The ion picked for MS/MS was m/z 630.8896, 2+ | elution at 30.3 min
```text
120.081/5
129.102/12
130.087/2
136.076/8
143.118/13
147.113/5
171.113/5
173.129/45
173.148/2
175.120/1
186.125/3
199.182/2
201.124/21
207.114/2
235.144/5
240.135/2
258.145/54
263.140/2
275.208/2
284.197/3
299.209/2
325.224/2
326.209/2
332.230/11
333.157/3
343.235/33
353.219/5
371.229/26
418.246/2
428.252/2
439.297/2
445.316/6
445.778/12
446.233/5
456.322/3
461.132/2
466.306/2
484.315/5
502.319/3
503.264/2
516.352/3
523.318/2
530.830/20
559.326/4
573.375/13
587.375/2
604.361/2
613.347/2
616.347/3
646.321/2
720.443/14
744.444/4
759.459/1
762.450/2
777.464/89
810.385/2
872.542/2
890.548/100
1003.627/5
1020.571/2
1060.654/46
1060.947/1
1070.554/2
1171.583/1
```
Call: SLGIIGFGAIGKK
Reliability: confident
Mods: none
Calculated monoisotopic mass: 1259.7602 Da
Share of listed intensity explained: 89%
Protein match: 2-hydroxyacid dehydrogenase, D-isomer specific (MMP0870, Q6LYW5)
Location: 149-161
Taxon: Methanococcus maripaludis
Neutral mass: 1259.765 Da
Order not fixed by the main ion series: none
Fragment ions:
```text
120.081/5 = imm(F)
129.102/12 = y1-18
130.087/2 = y1-17
136.076/8 = unassigned
143.118/13 = int LG-28
147.113/5 = y1
171.113/5 = int LG
173.129/45 = a2
173.148/2 = unassigned
175.120/1 = unassigned
186.125/3 = int GK
199.182/2 = unassigned
201.124/21 = b2
207.114/2 = unassigned
235.144/5 = unassigned
240.135/2 = b3-18
258.145/54 = b3
263.140/2 = unassigned
275.208/2 = y2
284.197/3 = int LGI
299.209/2 = int IGK
325.224/2 = unassigned
326.209/2 = unassigned
332.230/11 = y3
333.157/3 = int GFGA
343.235/33 = a4
353.219/5 = b4-18
371.229/26 = b4
418.246/2 = unassigned
428.252/2 = unassigned
439.297/2 = unassigned
445.316/6 = y4
445.778/12 = y9^2
446.233/5 = unassigned
456.322/3 = a5
461.132/2 = unassigned
466.306/2 = b5-18
484.315/5 = b5
502.319/3 = y10^2
503.264/2 = unassigned
516.352/3 = y5
523.318/2 = unassigned
530.830/20 = y11^2
559.326/4 = unassigned
573.375/13 = y6
587.375/2 = y12^2
604.361/2 = unassigned
613.347/2 = unassigned
616.347/3 = unassigned
646.321/2 = unassigned
720.443/14 = y7
744.444/4 = unassigned
759.459/1 = unassigned
762.450/2 = unassigned
777.464/89 = y8
810.385/2 = unassigned
872.542/2 = unassigned
890.548/100 = y9
1003.627/5 = y10
1020.571/2 = unassigned
1060.654/46 = y11
1060.947/1 = unassigned
1070.554/2 = unassigned
1171.583/1 = unassigned
```

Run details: The study's record names Nitratidesulfovibrio vulgaris str. Hildenborough and Methanococcus maripaludis S2. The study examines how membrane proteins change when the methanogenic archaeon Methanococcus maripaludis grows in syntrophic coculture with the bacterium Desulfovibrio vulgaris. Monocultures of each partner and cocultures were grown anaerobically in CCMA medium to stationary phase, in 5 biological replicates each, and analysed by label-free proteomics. Conditions of this sample: treatment: monoculture; material: whole cells; medium: CCMA medium, anaerobic, 37 °C; time: stationary phase. Proteolysis was carried out with trypsin. The fragmentation method was HCD, and the measurements were made on Orbitrap Exploris 480.